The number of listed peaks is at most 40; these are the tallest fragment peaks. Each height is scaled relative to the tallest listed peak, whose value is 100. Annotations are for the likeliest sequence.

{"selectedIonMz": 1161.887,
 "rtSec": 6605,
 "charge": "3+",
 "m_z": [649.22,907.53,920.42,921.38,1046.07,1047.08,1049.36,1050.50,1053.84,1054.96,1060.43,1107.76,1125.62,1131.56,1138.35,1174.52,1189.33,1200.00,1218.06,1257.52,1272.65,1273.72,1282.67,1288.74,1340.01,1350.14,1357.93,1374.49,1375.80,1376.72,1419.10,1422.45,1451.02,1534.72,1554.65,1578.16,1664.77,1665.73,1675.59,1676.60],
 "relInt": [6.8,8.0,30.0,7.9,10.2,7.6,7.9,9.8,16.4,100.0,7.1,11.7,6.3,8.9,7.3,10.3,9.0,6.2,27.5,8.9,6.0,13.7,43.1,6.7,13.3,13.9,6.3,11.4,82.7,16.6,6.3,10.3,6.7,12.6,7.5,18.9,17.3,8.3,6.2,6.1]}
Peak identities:
m/z 1054.96: b15(2+)
m/z 1375.80: y11
m/z 1282.67: y20(2+)
m/z 920.42: b6
m/z 1218.06: y19(2+)
m/z 1578.16: y25(2+)
m/z 1376.72: y11 13C
m/z 1273.72: y20-18(2+)
m/z 1340.01: y21(2+)
m/z 1534.72: y24(2+)
m/z 1046.07: b15-18(2+)
m/z 921.38: b6 13C
m/z 1049.36: b7
m/z 1554.65: b25(2+)
m/z 649.22: y3
m/z 1288.74: b9-18
m/z 1357.93: y11-18
m/z 1272.65: b20-18(2+)
What it could be: {"(tmt)-VSPYEDEPC(cam)RPC(cam)NC(cam)DPVGSLSSVC(cam)IK(tmt)": 0.90}
PTMs: a TMT 6/10/11-plex tag on the N-terminus, carbamidomethylation on C9, carbamidomethylation on C12, carbamidomethylation on C14, carbamidomethylation on C24 and a TMT 6/10/11-plex tag on K26
Monoisotopic mass: 3482.6344 Da
Explained intensity: 67%
Backbone bonds with an ion: 8 of 25
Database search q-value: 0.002
Observed mass: 3482.639 Da
Residues whose order the peaks leave open: P3-E5, P8-D15, P16-V23, C24-I25

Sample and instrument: organism=Homo sapiens. Proteolysis was carried out with trypsin. Spectra were acquired by CID fragmentation; the instrument was Orbitrap Fusion. Fragment masses are of low resolution, good to about 0.5 m/z.